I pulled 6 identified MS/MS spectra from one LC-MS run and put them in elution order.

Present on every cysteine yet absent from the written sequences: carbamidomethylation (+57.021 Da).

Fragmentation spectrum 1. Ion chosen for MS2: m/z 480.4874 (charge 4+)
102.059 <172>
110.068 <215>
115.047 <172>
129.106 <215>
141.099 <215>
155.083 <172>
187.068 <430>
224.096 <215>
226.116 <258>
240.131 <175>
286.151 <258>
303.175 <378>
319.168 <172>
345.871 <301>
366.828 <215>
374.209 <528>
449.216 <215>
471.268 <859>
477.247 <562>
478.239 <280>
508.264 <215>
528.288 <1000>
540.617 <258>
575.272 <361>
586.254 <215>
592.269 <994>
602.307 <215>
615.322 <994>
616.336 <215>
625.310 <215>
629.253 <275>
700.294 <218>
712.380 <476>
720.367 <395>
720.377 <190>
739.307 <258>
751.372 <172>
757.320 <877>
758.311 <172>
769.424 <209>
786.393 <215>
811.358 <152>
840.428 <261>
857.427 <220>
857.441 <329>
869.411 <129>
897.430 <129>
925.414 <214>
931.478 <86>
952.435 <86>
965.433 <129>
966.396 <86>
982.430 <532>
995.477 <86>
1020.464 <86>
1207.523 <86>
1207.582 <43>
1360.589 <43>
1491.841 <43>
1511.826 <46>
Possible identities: {"NGDRGEAGPAGPAGPSGPAGAR": "90%"}
Modifications: none | Molecular formula: C77H123N29O29 | Calculated monoisotopic mass: 1917.9041 Da | Precursor error: +8.5 ppm | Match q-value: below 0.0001 | Observed mass: 1917.920 Da
Matched peaks:
102.059 <172> = ?
110.068 <215> = ?
115.047 <172> = ?
129.106 <215> = ?
141.099 <215> = ?
155.083 <172> = int GP
187.068 <430> = ?
224.096 <215> = ?
226.116 <258> = int AGP
240.131 <175> = ?
286.151 <258> = y3-NH3
303.175 <378> = y3
319.168 <172> = ?
345.871 <301> = ?
366.828 <215> = ?
374.209 <528> = y4
449.216 <215> = ?
471.268 <859> = y5
477.247 <562> = ?
478.239 <280> = ?
508.264 <215> = ?
528.288 <1000> = y6
540.617 <258> = ?
575.272 <361> = ?
586.254 <215> = ?
592.269 <994> = ?
602.307 <215> = ?
615.322 <994> = y7
616.336 <215> = ?
625.310 <215> = ?
629.253 <275> = b6
700.294 <218> = b7
712.380 <476> = y8
720.367 <395> = ?
720.377 <190> = ?
739.307 <258> = b8-H2O
751.372 <172> = y9-H2O
757.320 <877> = b8
758.311 <172> = ?
769.424 <209> = ?
786.393 <215> = ?
811.358 <152> = ?
840.428 <261> = y10
857.427 <220> = ?
857.441 <329> = ?
869.411 <129> = ?
897.430 <129> = ?
925.414 <214> = b10
931.478 <86> = ?
952.435 <86> = ?
965.433 <129> = ?
966.396 <86> = ?
982.430 <532> = b11
995.477 <86> = ?
1020.464 <86> = ?
1207.523 <86> = b14
1207.582 <43> = ?
1360.589 <43> = ?
1491.841 <43> = ?
1511.826 <46> = ?

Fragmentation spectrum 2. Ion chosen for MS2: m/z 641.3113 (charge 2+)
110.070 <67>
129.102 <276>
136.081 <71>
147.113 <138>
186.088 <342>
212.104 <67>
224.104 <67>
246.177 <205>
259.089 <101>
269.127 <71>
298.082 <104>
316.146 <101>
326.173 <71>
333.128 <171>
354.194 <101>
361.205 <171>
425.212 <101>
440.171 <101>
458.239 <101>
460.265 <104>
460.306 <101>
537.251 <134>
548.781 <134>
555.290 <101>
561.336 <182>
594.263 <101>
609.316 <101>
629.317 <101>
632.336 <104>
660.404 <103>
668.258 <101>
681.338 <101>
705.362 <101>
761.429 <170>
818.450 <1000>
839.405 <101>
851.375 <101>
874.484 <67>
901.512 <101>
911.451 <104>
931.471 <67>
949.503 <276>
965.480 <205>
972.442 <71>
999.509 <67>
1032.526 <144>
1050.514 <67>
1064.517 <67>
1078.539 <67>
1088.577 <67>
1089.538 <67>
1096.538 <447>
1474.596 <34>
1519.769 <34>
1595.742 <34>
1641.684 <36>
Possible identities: {"GQM[+15.9949]MGTVTVDVK": "99%"}
Modifications: oxidation on M3 | Molecular formula: C52H92N14O19S2 | Calculated monoisotopic mass: 1280.6105 Da | Precursor error: -1.9 ppm | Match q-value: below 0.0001 | Observed mass: 1280.608 Da
Matched peaks:
110.070 <67> = ?
129.102 <276> = y1-H2O
136.081 <71> = ?
147.113 <138> = y1
186.088 <342> = b2
212.104 <67> = ?
224.104 <67> = ?
246.177 <205> = y2
259.089 <101> = ?
269.127 <71> = b3-CH4SO
298.082 <104> = ?
316.146 <101> = ?
326.173 <71> = ?
333.128 <171> = b3
354.194 <101> = ?
361.205 <171> = y3
425.212 <101> = ?
440.171 <101> = ?
458.239 <101> = ?
460.265 <104> = ?
460.306 <101> = ?
537.251 <134> = ?
548.781 <134> = y10^2
555.290 <101> = ?
561.336 <182> = ?
594.263 <101> = ?
609.316 <101> = precursor-CH4SO^2
629.317 <101> = ?
632.336 <104> = ?
660.404 <103> = y6
668.258 <101> = ?
681.338 <101> = ?
705.362 <101> = ?
761.429 <170> = y7
818.450 <1000> = y8
839.405 <101> = ?
851.375 <101> = ?
874.484 <67> = ?
901.512 <101> = ?
911.451 <104> = ?
931.471 <67> = ?
949.503 <276> = y9
965.480 <205> = ?
972.442 <71> = b10-CH4SO
999.509 <67> = ?
1032.526 <144> = ?
1050.514 <67> = ?
1064.517 <67> = ?
1078.539 <67> = y10-H2O
1088.577 <67> = ?
1089.538 <67> = ?
1096.538 <447> = y10
1474.596 <34> = ?
1519.769 <34> = ?
1595.742 <34> = ?
1641.684 <36> = ?

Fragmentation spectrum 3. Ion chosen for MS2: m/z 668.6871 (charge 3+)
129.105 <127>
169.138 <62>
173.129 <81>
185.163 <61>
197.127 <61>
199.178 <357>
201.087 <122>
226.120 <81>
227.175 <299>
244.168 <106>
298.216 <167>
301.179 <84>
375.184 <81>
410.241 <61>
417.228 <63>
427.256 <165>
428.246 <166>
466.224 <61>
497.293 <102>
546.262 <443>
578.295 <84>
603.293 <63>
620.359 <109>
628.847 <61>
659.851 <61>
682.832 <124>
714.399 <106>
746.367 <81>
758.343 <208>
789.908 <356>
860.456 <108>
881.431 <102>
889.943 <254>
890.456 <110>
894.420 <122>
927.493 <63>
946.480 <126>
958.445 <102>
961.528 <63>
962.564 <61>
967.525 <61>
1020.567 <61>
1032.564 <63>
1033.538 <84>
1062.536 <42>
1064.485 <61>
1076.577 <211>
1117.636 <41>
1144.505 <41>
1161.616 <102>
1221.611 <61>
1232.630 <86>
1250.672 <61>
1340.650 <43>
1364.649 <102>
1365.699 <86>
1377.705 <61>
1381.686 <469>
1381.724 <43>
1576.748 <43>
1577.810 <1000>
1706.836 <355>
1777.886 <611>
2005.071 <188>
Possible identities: {"LLAEPVPGIRAEPDEGNAR": "90%"}
Modifications: none | Molecular formula: C86H142N26O29 | Calculated monoisotopic mass: 2003.0436 Da | Precursor error: -2.1 ppm | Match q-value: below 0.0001 | Observed mass: 2003.039 Da
Matched peaks:
129.105 <127> = ?
169.138 <62> = ?
173.129 <81> = ?
185.163 <61> = ?
197.127 <61> = int PV
199.178 <357> = a2
201.087 <122> = int AE
226.120 <81> = ?
227.175 <299> = b2
244.168 <106> = ?
298.216 <167> = b3
301.179 <84> = ?
375.184 <81> = ?
410.241 <61> = ?
417.228 <63> = y4
427.256 <165> = b4
428.246 <166> = ?
466.224 <61> = ?
497.293 <102> = ?
546.262 <443> = y5
578.295 <84> = ?
603.293 <63> = ?
620.359 <109> = ?
628.847 <61> = ?
659.851 <61> = ?
682.832 <124> = y13-NH3^2
714.399 <106> = ?
746.367 <81> = ?
758.343 <208> = y7
789.908 <356> = ?
860.456 <108> = ?
881.431 <102> = ?
889.943 <254> = ?
890.456 <110> = ?
894.420 <122> = ?
927.493 <63> = ?
946.480 <126> = ?
958.445 <102> = ?
961.528 <63> = ?
962.564 <61> = ?
967.525 <61> = ?
1020.567 <61> = ?
1032.564 <63> = ?
1033.538 <84> = ?
1062.536 <42> = ?
1064.485 <61> = ?
1076.577 <211> = ?
1117.636 <41> = ?
1144.505 <41> = ?
1161.616 <102> = ?
1221.611 <61> = ?
1232.630 <86> = ?
1250.672 <61> = ?
1340.650 <43> = ?
1364.649 <102> = y13-NH3
1365.699 <86> = ?
1377.705 <61> = ?
1381.686 <469> = y13
1381.724 <43> = ?
1576.748 <43> = ?
1577.810 <1000> = y15
1706.836 <355> = y16
1777.886 <611> = y17
2005.071 <188> = ?

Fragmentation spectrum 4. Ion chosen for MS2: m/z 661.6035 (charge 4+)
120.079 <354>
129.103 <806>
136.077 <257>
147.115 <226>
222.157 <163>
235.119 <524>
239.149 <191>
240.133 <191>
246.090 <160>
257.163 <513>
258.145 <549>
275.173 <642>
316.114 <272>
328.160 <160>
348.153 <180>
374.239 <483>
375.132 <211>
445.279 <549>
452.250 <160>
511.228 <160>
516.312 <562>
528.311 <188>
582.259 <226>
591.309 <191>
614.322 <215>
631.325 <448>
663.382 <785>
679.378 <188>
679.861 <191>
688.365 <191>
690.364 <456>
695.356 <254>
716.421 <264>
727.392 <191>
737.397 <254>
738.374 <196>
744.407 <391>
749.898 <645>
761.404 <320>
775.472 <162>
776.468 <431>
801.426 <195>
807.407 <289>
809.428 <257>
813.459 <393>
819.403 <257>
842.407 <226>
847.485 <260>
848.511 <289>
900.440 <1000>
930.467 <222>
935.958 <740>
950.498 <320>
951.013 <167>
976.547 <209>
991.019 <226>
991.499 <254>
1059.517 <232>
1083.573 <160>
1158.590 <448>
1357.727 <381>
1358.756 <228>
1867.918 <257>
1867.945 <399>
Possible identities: {"KKMNELGEEVKPHFEAIFAAVQK": "99%"}
Modifications: none | Molecular formula: C120H191N31O34S | Calculated monoisotopic mass: 2642.3890 Da | Precursor error: -1.6 ppm | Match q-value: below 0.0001 | Observed mass: 2642.385 Da
Matched peaks:
120.079 <354> = F immonium
129.103 <806> = b2^2
136.077 <257> = ?
147.115 <226> = y1
222.157 <163> = ?
235.119 <524> = int PH
239.149 <191> = ?
240.133 <191> = ?
246.090 <160> = int MN
257.163 <513> = y2-H2O
258.145 <549> = y2-NH3
275.173 <642> = y2
316.114 <272> = int GEE
328.160 <160> = ?
348.153 <180> = ?
374.239 <483> = y3
375.132 <211> = int MNE
445.279 <549> = y4
452.250 <160> = ?
511.228 <160> = int PHFE
516.312 <562> = y5
528.311 <188> = ?
582.259 <226> = ?
591.309 <191> = ?
614.322 <215> = ?
631.325 <448> = b5
663.382 <785> = y6
679.378 <188> = y12^2
679.861 <191> = ?
688.365 <191> = ?
690.364 <456> = ?
695.356 <254> = int PHFEAI
716.421 <264> = ?
727.392 <191> = b6-NH3
737.397 <254> = ?
738.374 <196> = ?
744.407 <391> = b6
749.898 <645> = ?
761.404 <320> = ?
775.472 <162> = ?
776.468 <431> = y7
801.426 <195> = b7
807.407 <289> = ?
809.428 <257> = ?
813.459 <393> = ?
819.403 <257> = ?
842.407 <226> = ?
847.485 <260> = ?
848.511 <289> = ?
900.440 <1000> = ?
930.467 <222> = b8
935.958 <740> = ?
950.498 <320> = y17^2
951.013 <167> = ?
976.547 <209> = y9
991.019 <226> = b17^2
991.499 <254> = ?
1059.517 <232> = b9
1083.573 <160> = ?
1158.590 <448> = b10
1357.727 <381> = y12
1358.756 <228> = ?
1867.918 <257> = ?
1867.945 <399> = b16

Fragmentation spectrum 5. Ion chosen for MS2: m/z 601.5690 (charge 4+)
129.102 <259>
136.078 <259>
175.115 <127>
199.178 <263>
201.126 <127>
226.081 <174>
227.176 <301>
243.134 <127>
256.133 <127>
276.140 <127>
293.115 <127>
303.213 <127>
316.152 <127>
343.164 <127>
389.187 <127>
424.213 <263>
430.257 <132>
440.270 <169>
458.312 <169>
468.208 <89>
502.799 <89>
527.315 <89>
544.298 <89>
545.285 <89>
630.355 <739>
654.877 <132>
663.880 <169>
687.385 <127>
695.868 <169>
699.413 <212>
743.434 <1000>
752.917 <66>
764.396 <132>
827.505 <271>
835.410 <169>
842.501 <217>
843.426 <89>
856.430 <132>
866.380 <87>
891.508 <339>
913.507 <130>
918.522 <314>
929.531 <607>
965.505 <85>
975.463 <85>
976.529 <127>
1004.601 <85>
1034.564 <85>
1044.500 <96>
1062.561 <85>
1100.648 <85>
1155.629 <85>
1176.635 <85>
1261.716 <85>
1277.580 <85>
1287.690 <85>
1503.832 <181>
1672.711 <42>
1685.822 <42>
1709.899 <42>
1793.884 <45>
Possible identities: {"LLETSNNQLEEQIKEALM[+15.9949]RK": "90%"}
Modifications: oxidation on M18 | Molecular formula: C101H175N29O36S | Calculated monoisotopic mass: 2402.2475 Da | Precursor error: -0.3 ppm | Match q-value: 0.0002 | Observed mass: 2402.247 Da
Matched peaks:
129.102 <259> = y1-H2O
136.078 <259> = ?
175.115 <127> = ?
199.178 <263> = a2
201.126 <127> = ?
226.081 <174> = ?
227.176 <301> = b2
243.134 <127> = ?
256.133 <127> = ?
276.140 <127> = ?
293.115 <127> = ?
303.213 <127> = y2
316.152 <127> = ?
343.164 <127> = ?
389.187 <127> = ?
424.213 <263> = ?
430.257 <132> = ?
440.270 <169> = ?
458.312 <169> = ?
468.208 <89> = ?
502.799 <89> = y8^2
527.315 <89> = ?
544.298 <89> = b5
545.285 <89> = ?
630.355 <739> = ?
654.877 <132> = ?
663.880 <169> = ?
687.385 <127> = ?
695.868 <169> = y11^2
699.413 <212> = y6-CH4SO
743.434 <1000> = ?
752.917 <66> = ?
764.396 <132> = ?
827.505 <271> = y7-CH4SO
835.410 <169> = ?
842.501 <217> = ?
843.426 <89> = ?
856.430 <132> = ?
866.380 <87> = ?
891.508 <339> = y7
913.507 <130> = ?
918.522 <314> = ?
929.531 <607> = ?
965.505 <85> = y16-NH3^2
975.463 <85> = ?
976.529 <127> = ?
1004.601 <85> = y8
1034.564 <85> = ?
1044.500 <96> = ?
1062.561 <85> = ?
1100.648 <85> = ?
1155.629 <85> = ?
1176.635 <85> = ?
1261.716 <85> = y10
1277.580 <85> = ?
1287.690 <85> = ?
1503.832 <181> = y12
1672.711 <42> = ?
1685.822 <42> = ?
1709.899 <42> = ?
1793.884 <45> = ?

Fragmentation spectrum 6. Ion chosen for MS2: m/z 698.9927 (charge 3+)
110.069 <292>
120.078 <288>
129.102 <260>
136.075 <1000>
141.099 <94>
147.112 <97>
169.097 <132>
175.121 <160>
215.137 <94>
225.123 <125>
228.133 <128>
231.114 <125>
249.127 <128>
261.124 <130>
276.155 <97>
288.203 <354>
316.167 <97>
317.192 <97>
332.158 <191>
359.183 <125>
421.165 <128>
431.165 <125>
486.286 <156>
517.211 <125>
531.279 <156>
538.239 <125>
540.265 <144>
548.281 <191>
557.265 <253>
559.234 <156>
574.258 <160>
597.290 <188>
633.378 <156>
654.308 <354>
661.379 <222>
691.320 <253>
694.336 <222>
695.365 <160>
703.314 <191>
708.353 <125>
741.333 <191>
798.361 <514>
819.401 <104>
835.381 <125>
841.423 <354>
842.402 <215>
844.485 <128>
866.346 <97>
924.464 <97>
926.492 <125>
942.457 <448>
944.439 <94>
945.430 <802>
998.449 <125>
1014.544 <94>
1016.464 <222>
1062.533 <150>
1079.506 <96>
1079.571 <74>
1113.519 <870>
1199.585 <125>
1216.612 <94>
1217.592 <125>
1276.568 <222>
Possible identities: {"ELSDFVQYPAFGSGGEYTK": "99%"}
Modifications: none | Molecular formula: C96H135N21O32 | Calculated monoisotopic mass: 2093.9582 Da | Precursor error: -0.9 ppm | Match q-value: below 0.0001 | Observed mass: 2093.956 Da
Matched peaks:
110.069 <292> = ?
120.078 <288> = F immonium
129.102 <260> = y1-H2O
136.075 <1000> = Y immonium
141.099 <94> = ?
147.112 <97> = y1
169.097 <132> = int PA
175.121 <160> = ?
215.137 <94> = a2
225.123 <125> = b2-H2O
228.133 <128> = int VQ
231.114 <125> = ?
249.127 <128> = ?
261.124 <130> = int YP
276.155 <97> = ?
288.203 <354> = ?
316.167 <97> = int PAF
317.192 <97> = ?
332.158 <191> = int YPA
359.183 <125> = ?
421.165 <128> = ?
431.165 <125> = ?
486.286 <156> = ?
517.211 <125> = ?
531.279 <156> = ?
538.239 <125> = ?
540.265 <144> = y4
548.281 <191> = ?
557.265 <253> = y11^2
559.234 <156> = ?
574.258 <160> = b5-H2O
597.290 <188> = y5
633.378 <156> = ?
654.308 <354> = y6
661.379 <222> = ?
691.320 <253> = b6
694.336 <222> = ?
695.365 <160> = ?
703.314 <191> = ?
708.353 <125> = ?
741.333 <191> = y7
798.361 <514> = y8
819.401 <104> = b7
835.381 <125> = ?
841.423 <354> = ?
842.402 <215> = ?
844.485 <128> = ?
866.346 <97> = ?
924.464 <97> = ?
926.492 <125> = ?
942.457 <448> = ?
944.439 <94> = ?
945.430 <802> = y9
998.449 <125> = y10-H2O
1014.544 <94> = ?
1016.464 <222> = y10
1062.533 <150> = ?
1079.506 <96> = b9
1079.571 <74> = ?
1113.519 <870> = y11
1199.585 <125> = ?
1216.612 <94> = ?
1217.592 <125> = ?
1276.568 <222> = y12

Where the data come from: In terms of species, the sample is from Cyprinus carpio. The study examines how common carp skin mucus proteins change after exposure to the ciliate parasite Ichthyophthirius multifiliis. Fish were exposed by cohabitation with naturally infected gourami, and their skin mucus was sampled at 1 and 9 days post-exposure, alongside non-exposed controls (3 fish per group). Mucus solubilized in urea/thiourea/CHAPS lysis buffer, sonicated; 1D SDS-PAGE, silver staining, in-gel trypsin digestion; nano-LC on a 25 cm PepMap C18 column, TripleTOF 5600+ with IDA library runs and SWATH quantification. Sample conditions: material: skin mucus; treatment: non-exposed control; group: non-exposed control. Proteins were cut into peptides with trypsin. Spectra were acquired on TripleTOF 5600.